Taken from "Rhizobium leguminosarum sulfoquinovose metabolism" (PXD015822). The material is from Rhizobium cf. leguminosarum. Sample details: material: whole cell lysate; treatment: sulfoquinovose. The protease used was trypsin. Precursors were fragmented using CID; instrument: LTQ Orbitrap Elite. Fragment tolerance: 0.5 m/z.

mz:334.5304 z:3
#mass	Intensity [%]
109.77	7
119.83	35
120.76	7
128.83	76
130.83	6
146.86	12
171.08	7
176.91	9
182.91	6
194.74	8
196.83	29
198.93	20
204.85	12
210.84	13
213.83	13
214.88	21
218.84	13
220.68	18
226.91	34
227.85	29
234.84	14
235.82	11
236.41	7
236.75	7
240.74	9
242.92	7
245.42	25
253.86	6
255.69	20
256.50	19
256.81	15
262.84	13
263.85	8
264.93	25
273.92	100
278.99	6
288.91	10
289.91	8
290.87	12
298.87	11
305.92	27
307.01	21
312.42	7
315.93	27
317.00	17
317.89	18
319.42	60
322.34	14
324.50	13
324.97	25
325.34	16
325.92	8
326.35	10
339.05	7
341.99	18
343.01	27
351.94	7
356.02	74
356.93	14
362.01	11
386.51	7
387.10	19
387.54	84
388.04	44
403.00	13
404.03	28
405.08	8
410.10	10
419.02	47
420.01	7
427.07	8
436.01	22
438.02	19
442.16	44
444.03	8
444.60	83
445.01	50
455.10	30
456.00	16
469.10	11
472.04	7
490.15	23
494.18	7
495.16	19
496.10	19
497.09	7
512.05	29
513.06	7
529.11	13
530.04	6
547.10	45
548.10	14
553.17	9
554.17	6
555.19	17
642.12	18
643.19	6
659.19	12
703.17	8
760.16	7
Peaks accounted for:
y1-H2O: 128.83
y1: 146.86
b2: 226.91
y4^2: 245.42
y5^2: 273.92
b3: 356.02
b3 isotope: 356.93
y7^2: 388.04
b8-H2O^2: 419.02
y8^2: 444.60
b4: 455.10
y4: 490.15
b5-H2O: 494.18
b5: 512.05
b5 isotope: 513.06
y5: 547.10
y5 isotope: 548.10
Possible peptides:
1. LLEVGTEIK (confidence 90%)
Modifications: none; Theoretical neutral mass: 1000.5805 Da; Error: -11.1 ppm; Explained intensity: 34%; Bond coverage: 6 of 8; Protein: Large ribosomal subunit protein uL3 (rplC, A0A1S9H1K7); Location: 90-98; Measured neutral mass: 1000.569 Da; Termini: one end was not made by the enzyme